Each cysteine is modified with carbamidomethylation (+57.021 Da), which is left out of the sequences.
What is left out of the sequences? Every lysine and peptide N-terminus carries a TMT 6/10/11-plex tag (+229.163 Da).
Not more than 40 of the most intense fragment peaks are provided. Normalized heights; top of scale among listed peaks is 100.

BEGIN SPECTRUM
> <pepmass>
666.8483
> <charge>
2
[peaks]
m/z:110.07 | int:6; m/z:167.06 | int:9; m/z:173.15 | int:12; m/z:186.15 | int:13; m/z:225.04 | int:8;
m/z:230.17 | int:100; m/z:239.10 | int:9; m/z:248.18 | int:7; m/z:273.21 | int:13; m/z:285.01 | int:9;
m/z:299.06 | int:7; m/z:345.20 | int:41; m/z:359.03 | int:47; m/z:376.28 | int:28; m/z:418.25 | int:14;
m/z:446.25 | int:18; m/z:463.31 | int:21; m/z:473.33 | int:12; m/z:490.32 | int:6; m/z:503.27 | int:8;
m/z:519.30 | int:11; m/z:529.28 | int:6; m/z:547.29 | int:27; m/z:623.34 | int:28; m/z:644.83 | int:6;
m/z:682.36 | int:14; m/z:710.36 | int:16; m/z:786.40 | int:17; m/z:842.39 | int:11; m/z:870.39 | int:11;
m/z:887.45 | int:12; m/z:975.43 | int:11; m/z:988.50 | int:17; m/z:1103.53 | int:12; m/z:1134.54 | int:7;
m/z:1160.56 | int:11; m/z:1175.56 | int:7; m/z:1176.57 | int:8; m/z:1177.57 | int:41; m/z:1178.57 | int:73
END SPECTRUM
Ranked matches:
1) N(+0.98)TTYCSK, probability 0.99
Modifications: deamidation on N1
Intensity explained: 53%
Bond coverage: 6 of 6
Protein: Interleukin-1 receptor accessory protein (Il1rap, Q61730)
Species: Mus musculus
Neutral mass: 1331.682 Da
Residues the ladder does not order: none
Annotation: 230.17 = tag ion; 345.20 = b1; 376.28 = y1; 418.25 = a2; 446.25 = b2; 463.31 = y2; 519.30 = a3; 529.28 = b3-H2O; 547.29 = b3; 623.34 = y3; 682.36 = a4; 710.36 = b4; 786.40 = y4; 842.39 = a5; 870.39 = b5; 887.45 = y5; 988.50 = y6

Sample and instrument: Derived from Mus musculus. Conditions of this sample: strain: C57BL/6J; material: pancreatic islets.